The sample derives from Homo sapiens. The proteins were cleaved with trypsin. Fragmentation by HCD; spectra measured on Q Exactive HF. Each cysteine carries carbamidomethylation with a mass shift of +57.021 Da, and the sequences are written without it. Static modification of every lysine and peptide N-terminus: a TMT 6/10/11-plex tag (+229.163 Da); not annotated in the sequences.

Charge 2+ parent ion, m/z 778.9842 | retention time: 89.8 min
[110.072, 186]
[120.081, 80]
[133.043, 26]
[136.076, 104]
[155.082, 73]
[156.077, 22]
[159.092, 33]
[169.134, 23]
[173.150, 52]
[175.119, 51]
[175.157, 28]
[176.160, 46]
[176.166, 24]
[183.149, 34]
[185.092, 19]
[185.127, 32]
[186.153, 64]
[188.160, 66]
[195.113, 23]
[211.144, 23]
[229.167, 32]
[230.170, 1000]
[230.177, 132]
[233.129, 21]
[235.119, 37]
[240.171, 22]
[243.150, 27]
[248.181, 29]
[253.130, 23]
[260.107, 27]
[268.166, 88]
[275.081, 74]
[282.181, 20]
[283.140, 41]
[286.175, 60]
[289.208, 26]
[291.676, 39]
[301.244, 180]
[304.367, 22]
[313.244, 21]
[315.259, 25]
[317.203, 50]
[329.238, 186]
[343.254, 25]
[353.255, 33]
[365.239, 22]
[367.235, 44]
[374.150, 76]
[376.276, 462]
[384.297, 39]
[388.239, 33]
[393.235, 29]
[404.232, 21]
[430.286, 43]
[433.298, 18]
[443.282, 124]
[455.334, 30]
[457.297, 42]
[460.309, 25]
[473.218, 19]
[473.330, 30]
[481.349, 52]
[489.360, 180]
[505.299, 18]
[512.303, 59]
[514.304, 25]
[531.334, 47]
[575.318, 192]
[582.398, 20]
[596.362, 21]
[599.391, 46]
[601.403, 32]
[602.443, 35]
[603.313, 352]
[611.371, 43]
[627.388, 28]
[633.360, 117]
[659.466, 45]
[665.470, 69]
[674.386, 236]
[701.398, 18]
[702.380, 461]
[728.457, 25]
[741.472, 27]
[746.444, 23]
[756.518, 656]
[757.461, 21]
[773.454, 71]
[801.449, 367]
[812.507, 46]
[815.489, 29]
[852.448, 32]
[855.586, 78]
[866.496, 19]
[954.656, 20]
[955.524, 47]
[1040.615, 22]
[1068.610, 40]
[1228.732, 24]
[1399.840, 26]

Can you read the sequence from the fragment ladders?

Precursor m/z = 778.9842, charge = 2+, neutral mass = 1555.954 Da.

The y-ion series, read from the C-terminus, with a start of 19.018 (water plus a proton):
y1 376.276: +357.258 = K(+229.16)
y2 489.360: +113.084 = L/I
y3 602.443: +113.083 = L/I
y4 659.466: +57.023 = G
y5 756.518: +97.052 = P
y6 855.586: +99.068 = V
y7 954.656: +99.070 = V
y9 1228.732: +274.076 = a gap that fits C(+57.02) + N (order open)
Delta (MH+ - last y): 328.23 = V with the terminal +229.16

Here is the b series, read from the N-terminus and starting from a proton (1.007):
b1 329.238: +328.231 = V with the terminal +229.16
b2 443.282: +114.044 = N
b3 603.313: +160.031 = C(+57.02)
b4 702.380: +99.067 = V
b5 801.449: +99.069 = V
b7 955.524: +154.075 = a gap that fits G + P (order open)
b8 1068.610: +113.086 = L/I
Gap from the last b ion to MH+ - H2O: 470.34 = a gap that fits K(+229.16) + L/I (order open)

Matched peptide: VNCVVPGIIK. Calculated mass: 1555.953 Da. The ladders do not distinguish L from I.

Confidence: 0.99
Fragment matches:
133.043	C(cam) immonium
155.082	PG internal
230.170	tag ion
260.107	CV internal
268.166	PGI internal
275.081	NC internal
301.244	a1
329.238	b1
367.235	VPGI internal
374.150	NCV internal
376.276	y1
443.282	b2
473.218	NCVV internal
489.360	y2
575.318	a3
602.443	y3
603.313	b3
659.466	y4
674.386	a4
702.380	b4
756.518	y5
773.454	a5
801.449	b5
855.586	y6
954.656	y7
955.524	b7
1040.615	a8
1068.610	b8
1228.732	y9